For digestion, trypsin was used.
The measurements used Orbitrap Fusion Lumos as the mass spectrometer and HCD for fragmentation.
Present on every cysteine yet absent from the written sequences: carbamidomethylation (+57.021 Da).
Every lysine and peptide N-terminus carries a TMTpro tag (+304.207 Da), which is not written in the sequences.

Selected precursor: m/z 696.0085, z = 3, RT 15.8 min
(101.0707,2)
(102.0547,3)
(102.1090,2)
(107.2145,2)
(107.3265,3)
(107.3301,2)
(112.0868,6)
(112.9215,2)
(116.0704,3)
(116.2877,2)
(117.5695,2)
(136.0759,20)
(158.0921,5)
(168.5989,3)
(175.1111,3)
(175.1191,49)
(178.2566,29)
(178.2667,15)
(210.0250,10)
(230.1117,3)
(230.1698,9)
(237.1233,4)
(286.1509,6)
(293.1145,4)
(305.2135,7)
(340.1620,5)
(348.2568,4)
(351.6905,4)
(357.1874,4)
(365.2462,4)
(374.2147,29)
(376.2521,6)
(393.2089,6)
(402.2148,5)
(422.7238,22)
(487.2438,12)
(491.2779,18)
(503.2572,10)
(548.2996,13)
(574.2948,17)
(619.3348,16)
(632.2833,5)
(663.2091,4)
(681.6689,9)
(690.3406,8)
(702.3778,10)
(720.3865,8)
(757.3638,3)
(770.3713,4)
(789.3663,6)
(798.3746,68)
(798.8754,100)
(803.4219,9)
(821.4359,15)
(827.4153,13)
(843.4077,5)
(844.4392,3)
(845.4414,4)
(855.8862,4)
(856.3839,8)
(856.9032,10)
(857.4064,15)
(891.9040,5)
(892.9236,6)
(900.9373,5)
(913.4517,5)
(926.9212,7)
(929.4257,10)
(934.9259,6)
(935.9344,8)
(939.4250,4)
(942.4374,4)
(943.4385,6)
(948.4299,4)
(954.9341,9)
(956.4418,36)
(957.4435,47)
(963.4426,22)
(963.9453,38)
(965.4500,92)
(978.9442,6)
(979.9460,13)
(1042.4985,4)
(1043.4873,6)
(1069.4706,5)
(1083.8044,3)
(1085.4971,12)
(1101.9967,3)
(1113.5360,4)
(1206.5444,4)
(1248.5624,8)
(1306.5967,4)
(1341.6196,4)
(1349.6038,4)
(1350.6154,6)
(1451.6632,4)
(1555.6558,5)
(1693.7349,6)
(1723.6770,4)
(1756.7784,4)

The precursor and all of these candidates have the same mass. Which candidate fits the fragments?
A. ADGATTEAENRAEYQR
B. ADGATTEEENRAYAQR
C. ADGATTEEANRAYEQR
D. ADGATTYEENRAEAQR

D fits best. Matched b and y ions: 10 for A, 12 for B, 10 for C and 17 for D.

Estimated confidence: 0.99
Peak identities: 101.0707 -> imm(Q); 102.0547 -> imm(E); 112.0868 -> imm(R-NH3); 136.0759 -> imm(Y); 158.0921 -> y1-NH3; 175.1191 -> y1; 230.1117 -> int. GAT; 286.1509 -> y2-NH3; 293.1145 -> int. YE; 305.2135 -> intact tag; 348.2568 -> a1; 357.1874 -> y3-NH3; 374.2147 -> y3; 376.2521 -> b1; 422.7238 -> y7²⁺; 487.2438 -> y8²⁺; 491.2779 -> b2; 503.2572 -> y4; 548.2996 -> b3; 574.2948 -> y5; 619.3348 -> b4; 702.3778 -> b5-H2O; 720.3865 -> b5; 789.3663 -> y14-H2O²⁺; 798.3746 -> y14²⁺; 798.8754 -> y14²⁺ 13C; 803.4219 -> b6-H2O; 821.4359 -> b6; 827.4153 -> y7-NH3; 844.4392 -> y7; 855.8862 -> y15²⁺; 856.3839 -> y15²⁺ 13C; 856.9032 -> b13²⁺; 857.4064 -> b13²⁺ 13C; 1085.4971 -> y9-NH3; 1113.5360 -> b8; 1248.5624 -> y10-NH3; 1349.6038 -> y11-NH3; 1350.6154 -> y11-NH3 13C; 1693.7349 -> y15-NH3